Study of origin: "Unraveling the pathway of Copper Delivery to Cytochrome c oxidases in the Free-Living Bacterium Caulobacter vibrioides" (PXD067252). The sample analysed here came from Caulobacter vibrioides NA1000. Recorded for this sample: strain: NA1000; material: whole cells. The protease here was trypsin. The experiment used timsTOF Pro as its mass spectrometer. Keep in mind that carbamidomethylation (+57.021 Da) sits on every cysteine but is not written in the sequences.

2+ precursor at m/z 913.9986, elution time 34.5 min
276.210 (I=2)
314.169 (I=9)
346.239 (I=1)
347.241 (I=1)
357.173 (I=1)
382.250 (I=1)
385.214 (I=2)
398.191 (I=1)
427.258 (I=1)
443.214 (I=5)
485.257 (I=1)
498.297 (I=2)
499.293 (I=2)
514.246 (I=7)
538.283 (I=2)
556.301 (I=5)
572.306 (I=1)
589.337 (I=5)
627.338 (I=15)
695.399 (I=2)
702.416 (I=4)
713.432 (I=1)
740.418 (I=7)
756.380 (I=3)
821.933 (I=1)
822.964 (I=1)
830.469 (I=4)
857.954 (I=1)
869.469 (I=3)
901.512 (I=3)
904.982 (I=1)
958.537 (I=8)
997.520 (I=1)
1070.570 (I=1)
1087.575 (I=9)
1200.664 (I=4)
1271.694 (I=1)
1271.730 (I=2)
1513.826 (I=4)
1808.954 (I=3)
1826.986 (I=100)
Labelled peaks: b3 at 314.169, y3 at 346.239, b4 at 427.258, int. AELE at 443.214, b5-H2O at 538.283, b5 at 556.301, y5-NH3 at 572.306, y5 at 589.337, b6 at 627.338, y6 at 702.416, b7 at 740.418, y15++ at 821.933, y7 at 830.469, b8 at 869.469, y8 at 901.512, parent-H2O++ at 904.982, y9 at 958.537, b10 at 997.520, y10 at 1087.575, y11 at 1200.664, y12 at 1271.694, y14 at 1513.826, parent at 1826.986
Rank 1: IAELEALEGAQINEAKK
P(correct): 0.99
Chemical formula: C79H135N21O28 | Calculated mass: 1825.9785 Da | Precursor error: +2.2 ppm | Bond coverage: 12 of 16 | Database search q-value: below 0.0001 | Source protein: Tyrosine--tRNA ligase (tyrS, B8GWL9) | Residues: 287-303 | Taxon: Caulobacter vibrioides | Measured neutral mass: 1825.983 Da